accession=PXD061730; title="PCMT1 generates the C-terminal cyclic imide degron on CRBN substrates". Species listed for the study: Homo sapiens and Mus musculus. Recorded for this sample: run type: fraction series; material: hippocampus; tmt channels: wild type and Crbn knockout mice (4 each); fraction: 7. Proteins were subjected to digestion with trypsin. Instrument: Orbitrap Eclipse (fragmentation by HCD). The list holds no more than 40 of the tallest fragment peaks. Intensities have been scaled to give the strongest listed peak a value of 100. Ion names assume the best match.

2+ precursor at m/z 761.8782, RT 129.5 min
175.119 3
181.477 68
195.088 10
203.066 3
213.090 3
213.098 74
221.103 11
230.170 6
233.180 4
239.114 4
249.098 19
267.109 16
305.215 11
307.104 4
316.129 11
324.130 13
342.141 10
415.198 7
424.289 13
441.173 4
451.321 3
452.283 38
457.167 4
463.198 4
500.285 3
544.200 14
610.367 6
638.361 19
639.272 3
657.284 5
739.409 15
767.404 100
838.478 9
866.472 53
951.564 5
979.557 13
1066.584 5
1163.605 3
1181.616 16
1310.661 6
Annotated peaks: 213.10 -> y2 +HG, 342.14 -> y3 +E, 457.17 -> y4 +D, 544.20 -> y5 +S, 657.28 -> y6 +I, 452.28 -> b1 +(tmtpro)-F, 638.36 -> b2 +W, 767.40 -> b3 +E, 866.47 -> b4 +V, 979.56 -> b5 +I, 1066.58 -> b6 +S, 1181.62 -> b7 +D, 1310.66 -> b8 +E, 195.09 -> y2-H2O, 324.13 -> y3-H2O, 639.27 -> y6-H2O, 1163.61 -> b7-H2O, 424.29 -> a1, 610.37 -> a2, 739.41 -> a3, 838.48 -> a4, 951.56 -> a5, 203.07 -> int SD, 239.11 -> int EH-CO, 249.10 -> int EH-H2O, 267.11 -> int EH, 316.13 -> int WE, 415.20 -> int WEV, 305.22 -> intact tag
First choice: (tmtpro)-FWEVISDEHG
Estimated confidence: 99%
PTMs: a TMTpro tag on the N-terminus
Elemental formula: C64[13C]7H100N14[15N]2O21
Monoisotopic mass: 1521.7424 Da
Mass error: -0.4 ppm
Intensity explained: 82%
Cleavages seen: 8 of 9
Observed mass: 1521.742 Da